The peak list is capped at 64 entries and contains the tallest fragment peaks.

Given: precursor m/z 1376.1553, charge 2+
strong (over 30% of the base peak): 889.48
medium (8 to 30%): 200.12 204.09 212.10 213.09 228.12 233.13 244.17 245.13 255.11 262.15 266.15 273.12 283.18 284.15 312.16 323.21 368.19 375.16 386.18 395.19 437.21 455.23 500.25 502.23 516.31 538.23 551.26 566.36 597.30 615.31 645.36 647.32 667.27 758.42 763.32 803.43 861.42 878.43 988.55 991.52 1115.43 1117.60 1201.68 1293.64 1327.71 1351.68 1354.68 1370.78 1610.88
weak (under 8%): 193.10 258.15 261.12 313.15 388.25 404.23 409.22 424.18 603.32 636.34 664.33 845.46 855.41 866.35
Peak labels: 388.25 = y3 | 516.31 = y4 | 645.36 = y5 | 889.48 = y7 | 988.55 = y8 | 1117.60 = y9 | 1351.68 = y11 | 273.12 = b2 | 500.25 = b4 | 597.30 = b5 | 258.15 = y2-NH3 | 255.11 = b2-H2O | 368.19 = b3-H2O | 245.13 = a2 | 375.16 = internal NPY | 424.18 = internal PYY | 502.23 = internal PFEQ | 538.23 = internal NPYY | 615.31 = internal PFEQI | 667.27 = internal PYYNE
Assignment: [+57.0215]-NTLNPYYNESFSFEVPFEQIQK (40%); else other (60%)
Measured neutral mass: 2750.296 Da

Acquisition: Sample from Mus musculus. Brain homogenate, CHAPS-solubilised, anti-Kv1.2 immunoprecipitation; proteins stacked in gel, reduced, alkylated, trypsin/LysC digested; nanoLC (Ultimate 3000) on Q Exactive. Experimental condition: extract: anti-Kv1.2 immunoprecipitate (CHAPS-solubilised). Cleavage enzyme: trypsin. The measurements were made on Q Exactive.